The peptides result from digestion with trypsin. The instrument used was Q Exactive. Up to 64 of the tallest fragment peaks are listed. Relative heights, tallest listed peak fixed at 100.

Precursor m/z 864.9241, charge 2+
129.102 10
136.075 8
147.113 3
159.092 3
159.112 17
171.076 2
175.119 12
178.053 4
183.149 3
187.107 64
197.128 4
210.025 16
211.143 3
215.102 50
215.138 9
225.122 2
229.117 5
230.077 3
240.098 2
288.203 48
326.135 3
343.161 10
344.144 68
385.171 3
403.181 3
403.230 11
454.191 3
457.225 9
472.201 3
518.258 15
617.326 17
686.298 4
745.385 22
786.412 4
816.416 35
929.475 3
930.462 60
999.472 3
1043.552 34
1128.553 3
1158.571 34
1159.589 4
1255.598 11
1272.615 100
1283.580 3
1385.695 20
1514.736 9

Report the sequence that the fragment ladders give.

The 2+ precursor at m/z 864.9241 corresponds to a neutral mass of 1727.834 Da.

y-ion series, C-terminus onward, starting at 19.018 (water plus a proton):
y1 175.119: +156.101 = R
y2 288.203: +113.084 = L/I
y3 403.230: +115.027 = D
y4 518.258: +115.028 = maybe D
y5 617.326: +99.068 = V
y6 745.385: +128.059 = Q
y7 816.416: +71.031 = A
y8 930.462: +114.046 = N
y9 1043.552: +113.090 = L/I
y10 1158.571: +115.019 = D
y11 1272.615: +114.044 = N
y12 1385.695: +113.080 = L/I
y13 1514.736: +129.041 = E
Spacing between the final y ion and MH+: 214.10 = a gap, perhaps D + V

b series read N-terminus first; origin at a proton (1.007):
b2 215.102: +214.095 = a gap, perhaps D + V
b3 344.144: +129.042 = E
b4 457.225: +113.081 = L/I
b6 686.298: +229.073 = a gap, perhaps D + N

Together the steps give <gap 214.095>ELNDLNAQV<gap 115.028>DLR, with each open stretch written as its mass. L = Leu or Ile.

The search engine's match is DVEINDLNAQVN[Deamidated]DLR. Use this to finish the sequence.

The gap of 214.095 is DV, calculated 214.095.
The gap of 115.028 is N[Deamidated], calculated 115.027.
The peptide's calculated mass is 1727.833 Da.

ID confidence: 99%
Fragment matches:
mz,ion
175.119,y1
187.107,a2
215.102,b2
229.117,int. VE
230.077,int. ND
288.203,y2
326.135,b3-H2O
343.161,int. IND
344.144,b3
403.230,y3
457.225,b4
472.201,int. EIND
518.258,y4
617.326,y5
686.298,b6
745.385,y6
816.416,y7
930.462,y8
1043.552,y9
1158.571,y10
1255.598,y11-NH3
1272.615,y11
1385.695,y12
1514.736,y13